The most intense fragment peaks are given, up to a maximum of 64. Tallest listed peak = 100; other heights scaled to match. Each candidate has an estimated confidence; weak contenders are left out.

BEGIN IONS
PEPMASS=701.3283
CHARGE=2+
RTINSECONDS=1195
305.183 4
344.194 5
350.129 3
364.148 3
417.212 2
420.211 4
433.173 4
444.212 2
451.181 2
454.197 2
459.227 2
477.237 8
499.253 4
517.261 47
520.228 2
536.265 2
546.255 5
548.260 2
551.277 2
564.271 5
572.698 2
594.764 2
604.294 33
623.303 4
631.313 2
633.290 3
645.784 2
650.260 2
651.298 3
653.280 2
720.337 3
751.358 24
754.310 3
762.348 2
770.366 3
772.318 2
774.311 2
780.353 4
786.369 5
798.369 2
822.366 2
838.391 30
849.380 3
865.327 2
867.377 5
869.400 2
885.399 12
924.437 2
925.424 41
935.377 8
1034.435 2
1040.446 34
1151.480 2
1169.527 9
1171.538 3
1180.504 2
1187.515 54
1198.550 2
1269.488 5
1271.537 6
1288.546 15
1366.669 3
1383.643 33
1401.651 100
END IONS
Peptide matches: {"FSELSSSQTSNSK": 0.90}
Calculated monoisotopic mass: 1400.6420 Da
Mass error: +0.1 ppm
Backbone bonds with an ion: 5 of 12
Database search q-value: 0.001
Labelled peaks: 364.15: b3, 417.21: y4-H2O, 459.23: b4-H2O, 477.24: b4, 536.27: y5, 546.26: b5-H2O, 564.27: b5, 623.30: a6, 633.29: b6-H2O, 651.30: b6, 751.36: y7, 838.39: y8, 925.42: y9, 1151.48: b11-NH3, 1401.65: precursor
Likely interfering peptide: LTFDSSFSPNTGK (2+, m/z 700.84): 305.18: y3, 798.37: b7, 885.40: b8, 924.44: y9

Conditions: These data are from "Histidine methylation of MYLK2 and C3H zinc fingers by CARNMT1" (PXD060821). Species listed for the study: Caenorhabditis elegans and Homo sapiens. Protein digestion was performed with trypsin. Mass spectrometer used: timsTOF Pro.